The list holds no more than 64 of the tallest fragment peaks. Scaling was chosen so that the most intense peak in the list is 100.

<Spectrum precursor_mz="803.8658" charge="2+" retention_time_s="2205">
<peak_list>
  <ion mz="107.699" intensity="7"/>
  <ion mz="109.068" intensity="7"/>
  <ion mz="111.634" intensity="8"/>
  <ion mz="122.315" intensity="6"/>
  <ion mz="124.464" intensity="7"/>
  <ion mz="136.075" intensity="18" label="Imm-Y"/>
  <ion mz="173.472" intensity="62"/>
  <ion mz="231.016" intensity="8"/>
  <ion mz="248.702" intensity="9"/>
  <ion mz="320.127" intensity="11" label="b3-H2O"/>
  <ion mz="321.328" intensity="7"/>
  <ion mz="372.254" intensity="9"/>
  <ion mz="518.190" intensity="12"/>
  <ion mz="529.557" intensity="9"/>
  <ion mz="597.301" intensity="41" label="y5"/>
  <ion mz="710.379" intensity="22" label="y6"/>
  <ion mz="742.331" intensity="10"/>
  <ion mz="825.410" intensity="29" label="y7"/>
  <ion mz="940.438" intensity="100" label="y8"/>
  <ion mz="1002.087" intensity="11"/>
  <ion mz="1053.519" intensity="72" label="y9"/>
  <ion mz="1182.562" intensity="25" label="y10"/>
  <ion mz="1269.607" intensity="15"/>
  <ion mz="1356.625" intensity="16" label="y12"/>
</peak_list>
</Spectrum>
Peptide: YSSSEIDDLSYTAR (99%)
Modifications: none; Chemical formula: C68H103N17O28; Calculated monoisotopic mass: 1605.7158 Da; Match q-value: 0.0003; Protein's organism: Schizosaccharomyces japonicus; Measured neutral mass: 1605.717 Da

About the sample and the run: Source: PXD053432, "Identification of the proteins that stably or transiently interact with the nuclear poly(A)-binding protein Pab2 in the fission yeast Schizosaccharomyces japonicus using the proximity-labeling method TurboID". The sample comes from Schizosaccharomyces japonicus. Conditions of this sample: material: vegetative cells; genotype: Pab2-TurboID fusion; treatment: bait: Pab2-TurboID proximity labeling; extract: streptavidin enrichment of biotinylated proteins. The proteins underwent trypsin digestion. Spectra from Orbitrap Fusion, fragmentation method HCD.